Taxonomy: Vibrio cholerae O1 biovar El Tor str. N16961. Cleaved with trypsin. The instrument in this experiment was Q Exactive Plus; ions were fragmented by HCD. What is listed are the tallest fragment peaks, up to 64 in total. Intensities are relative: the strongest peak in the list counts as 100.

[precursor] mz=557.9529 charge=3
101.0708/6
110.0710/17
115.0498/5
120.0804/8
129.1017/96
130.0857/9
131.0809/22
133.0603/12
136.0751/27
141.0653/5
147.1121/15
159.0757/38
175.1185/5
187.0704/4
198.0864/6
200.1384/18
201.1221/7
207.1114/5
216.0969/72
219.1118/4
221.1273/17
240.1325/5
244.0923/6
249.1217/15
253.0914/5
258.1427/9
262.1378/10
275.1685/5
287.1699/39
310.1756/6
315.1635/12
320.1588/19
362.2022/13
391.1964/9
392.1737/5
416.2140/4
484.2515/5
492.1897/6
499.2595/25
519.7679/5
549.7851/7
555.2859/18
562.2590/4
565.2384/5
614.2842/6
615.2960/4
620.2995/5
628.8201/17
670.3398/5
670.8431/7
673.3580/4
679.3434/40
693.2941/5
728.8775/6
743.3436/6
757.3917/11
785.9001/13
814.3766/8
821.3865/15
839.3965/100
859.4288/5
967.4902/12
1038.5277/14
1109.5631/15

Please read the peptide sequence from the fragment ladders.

For the precursor at m/z 557.9529 in charge state 3+, the neutral mass is 1670.837 Da.

y ladder as read from the C-terminus, with water plus a proton (19.018) as the base:
y1 147.1121: +128.0943 = K
y2 275.1685: +128.0564 = Q
y3 362.2022: +87.0337 = S
y4 499.2595: +137.0573 = H
y5 614.2842: +115.0247 = D
y7 839.3965: +225.1123 = possibly P + Q (order not shown)
y8 967.4902: +128.0937 = K
y9 1038.5277: +71.0375 = A
y10 1109.5631: +71.0354 = A
What is left from the last y ion to MH+: 562.28 = an open gap

b ions, from the N-terminus, starting at a proton (1.007):
b2 159.0757: +158.0684 = possibly A + S, or G + T (order not shown)
b3 216.0969: +57.0212 = G
b4 315.1635: +99.0666 = V
b5 416.2140: +101.0505 = T

Given the precursor mass, the b ion at 416.2140 and the y ion at 1109.5631 break bonds that are 147.07 apart: F

So far the sequence reads {158.0684}GVTFAAK{225.1123}DHSQK, with masses in place of the unread parts.

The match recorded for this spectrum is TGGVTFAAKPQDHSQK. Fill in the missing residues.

The gap of 158.0684 is TG, calculated 158.069.
The gap of 225.1123 is PQ, calculated 225.111.
The whole peptide comes to 1670.838 Da, against 1670.837 measured.

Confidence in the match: 99%
Peaks accounted for: 101.0708 Q immonium, 110.0710 H immonium, 115.0498 internal GG, 120.0804 F immonium, 129.1017 y1-H2O, 130.0857 y1-NH3, 131.0809 a2, 141.0653 b2-H2O, 147.1121 y1, 159.0757 b2, 198.0864 b3-H2O, 200.1384 internal AK, 201.1221 internal VT, 216.0969 b3, 219.1118 internal FA, 221.1273 internal TF-CO, 244.0923 internal QD, 249.1217 internal TF, 253.0914 internal DH, 258.1427 y2-NH3, 275.1685 y2, 287.1699 a4, 315.1635 b4, 320.1588 internal TFA, 362.2022 y3, 391.1964 internal TFAA, 416.2140 b5, 484.2515 y8(2+), 499.2595 y4, 519.7679 y9(2+), 555.2859 y10(2+), 614.2842 y5, 628.8201 y11(2+), 670.3398 y12-H2O(2+), 670.8431 y12-H2O(2+) iso1, 679.3434 y12(2+), 693.2941 internal PQDHSQ, 728.8775 y13(2+), 757.3917 y14(2+), 785.9001 y15(2+), 821.3865 y7-H2O, 839.3965 y7, 967.4902 y8, 1038.5277 y9, 1109.5631 y10